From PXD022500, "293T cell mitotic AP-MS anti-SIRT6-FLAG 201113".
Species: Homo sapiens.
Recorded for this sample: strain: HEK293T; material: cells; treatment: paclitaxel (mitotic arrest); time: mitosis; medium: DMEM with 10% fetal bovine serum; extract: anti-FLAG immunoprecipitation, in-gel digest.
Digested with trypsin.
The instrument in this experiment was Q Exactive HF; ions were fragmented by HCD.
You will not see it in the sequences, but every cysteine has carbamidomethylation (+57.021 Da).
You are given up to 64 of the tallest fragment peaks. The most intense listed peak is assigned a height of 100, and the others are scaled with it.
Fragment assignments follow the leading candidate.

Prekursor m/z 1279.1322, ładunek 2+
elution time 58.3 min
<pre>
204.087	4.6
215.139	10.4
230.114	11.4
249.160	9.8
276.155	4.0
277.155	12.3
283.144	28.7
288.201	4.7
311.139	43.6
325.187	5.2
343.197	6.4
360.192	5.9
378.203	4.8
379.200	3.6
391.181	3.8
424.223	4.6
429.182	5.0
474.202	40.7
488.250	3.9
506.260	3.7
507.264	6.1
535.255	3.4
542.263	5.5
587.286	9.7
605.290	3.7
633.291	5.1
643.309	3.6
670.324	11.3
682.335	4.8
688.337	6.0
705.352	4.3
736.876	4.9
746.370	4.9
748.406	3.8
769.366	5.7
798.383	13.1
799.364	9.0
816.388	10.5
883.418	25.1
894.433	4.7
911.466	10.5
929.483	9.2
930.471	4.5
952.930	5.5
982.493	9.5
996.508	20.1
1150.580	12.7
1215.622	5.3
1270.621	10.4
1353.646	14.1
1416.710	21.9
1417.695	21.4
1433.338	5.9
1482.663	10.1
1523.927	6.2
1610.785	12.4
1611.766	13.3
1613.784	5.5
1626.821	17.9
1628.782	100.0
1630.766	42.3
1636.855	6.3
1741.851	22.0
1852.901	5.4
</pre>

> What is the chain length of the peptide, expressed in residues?
The peptide has 21 residues.

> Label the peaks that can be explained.
215.139 -> internal LT, 230.114 -> internal TQ, 249.160 -> internal YL-CO, 276.155 -> y2+, 277.155 -> internal YL, 283.144 -> a2+, 311.139 -> b2+, 325.187 -> internal LTQ-H2O, 343.197 -> internal LTQ, 360.192 -> internal YLT-H2O, 378.203 -> internal YLT, 379.200 -> internal SYK, 391.181 -> y3+, 424.223 -> internal FYL, 474.202 -> b3+, 506.260 -> internal YLTQ, 587.286 -> b4+, 633.291 -> internal PDGSYI, 670.324 -> b5-H2O+, 682.335 -> y5+, 688.337 -> b5+, 769.366 -> y6+, 798.383 -> b6-H2O+, 799.364 -> b6-NH3+, 816.388 -> b6+, 883.418 -> y7+, 911.466 -> b7-H2O+, 929.483 -> b7+, 996.508 -> y8+, 1270.621 -> parent-NH3++, 1416.710 -> y12+, 1610.785 -> y14-H2O+, 1611.766 -> y14-NH3+, 1628.782 -> y14+, 1741.851 -> y15+, 1852.901 -> y16-NH3+

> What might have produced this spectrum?
YFYLTQLPDGSYILNSYKDEK
Probability: 99%
Not ruled out: none